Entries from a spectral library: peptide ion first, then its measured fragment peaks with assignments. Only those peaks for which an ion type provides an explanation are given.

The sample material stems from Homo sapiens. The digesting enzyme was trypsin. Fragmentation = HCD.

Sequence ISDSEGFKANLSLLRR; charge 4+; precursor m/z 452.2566
• 120.082 → 0.47 <F immonium>
• 173.130 → 0.15 <a2>
• 175.073 → 0.13 <SD-CO internal>
• 175.121 → 0.18 <y1>
• 199.182 → 0.23 <LL-CO internal>
• 203.068 → 0.22 <SD internal>
• 217.084 → 0.07 <SE internal>
• 227.177 → 0.09 <LL internal>
• 425.598 → 0.14 <y11³⁺>
• 471.801 → 0.19 <y8²⁺>
• 497.624 → 0.59 <y13³⁺>
• 535.849 → 0.21 <y9²⁺>
• 535.966 → 0.43 <y14³⁺>
• 564.977 → 1.00 <y15³⁺>
• 609.381 → 0.16 <y10²⁺>
• 637.894 → 0.93 <y11²⁺>
• 693.903 → 0.07 <y12-NH3²⁺>
• 702.414 → 0.27 <y12²⁺>
• 745.932 → 0.46 <y13²⁺>
Reliability: 0.99

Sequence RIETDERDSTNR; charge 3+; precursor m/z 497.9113
• 102.056 → 0.02 <E immonium>
• 112.088 → 0.09 <R-NH3 immonium>
• 157.109 → 0.02 <y1-H2O>
• 158.093 → 0.02 <y1-NH3>
• 175.120 → 0.13 <y1>
• 272.135 → 0.02 <y2-NH3>
• 366.177 → 0.02 <y6-NH3²⁺>
• 374.689 → 0.15 <y6²⁺>
• 382.213 → 0.02 <b3-NH3>
• 390.213 → 0.02 <y3>
• 399.237 → 0.06 <b3>
• 430.205 → 0.10 <y7-H2O²⁺>
• 439.211 → 1.00 <y7²⁺>
• 477.242 → 0.11 <y4>
• 492.238 → 0.04 <parent-NH3³⁺>
• 508.247 → 0.02 <b8²⁺>
• 547.248 → 0.04 <y9²⁺>
• 592.272 → 0.10 <y5>
• 598.282 → 0.08 <b5-NH3>
• 615.312 → 0.59 <b5>
• 659.312 → 0.02 <b11²⁺>
• 668.313 → 0.04 <y11²⁺>
• 744.354 → 0.04 <b6>
Reliability: 0.99